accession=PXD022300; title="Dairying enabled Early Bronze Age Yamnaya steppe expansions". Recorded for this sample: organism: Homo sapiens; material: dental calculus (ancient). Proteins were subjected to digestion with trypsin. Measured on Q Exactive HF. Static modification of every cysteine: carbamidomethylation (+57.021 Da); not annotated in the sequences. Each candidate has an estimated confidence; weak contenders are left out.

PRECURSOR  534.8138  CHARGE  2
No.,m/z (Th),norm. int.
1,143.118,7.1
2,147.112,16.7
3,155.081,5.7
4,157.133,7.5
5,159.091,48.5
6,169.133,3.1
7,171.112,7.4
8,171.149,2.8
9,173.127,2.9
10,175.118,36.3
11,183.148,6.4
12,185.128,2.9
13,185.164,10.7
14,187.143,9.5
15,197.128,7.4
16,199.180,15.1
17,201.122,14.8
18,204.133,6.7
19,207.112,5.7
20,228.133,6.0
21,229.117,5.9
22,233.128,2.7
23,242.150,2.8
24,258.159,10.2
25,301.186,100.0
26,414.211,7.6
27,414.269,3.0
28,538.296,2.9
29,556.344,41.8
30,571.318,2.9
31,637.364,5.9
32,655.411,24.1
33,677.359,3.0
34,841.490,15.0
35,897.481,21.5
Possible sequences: {"GGIWVAALPGK": "99%"}
Mass error: +0.3 ppm; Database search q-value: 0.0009; Residues whose order the peaks leave open: G1-I3
Peak labels: y1 (147.112); y2 (204.133); y3 (301.186); y4 (414.269); y6 (556.344); y7 (655.411); y8 (841.490); b3 (228.133); b4 (414.211); internal-GI-CO (143.118); internal-PG (155.081); internal-AL-CO (157.133); internal-GI (171.112); internal-AL (185.128); internal-VAA (242.150); W immonium (159.091)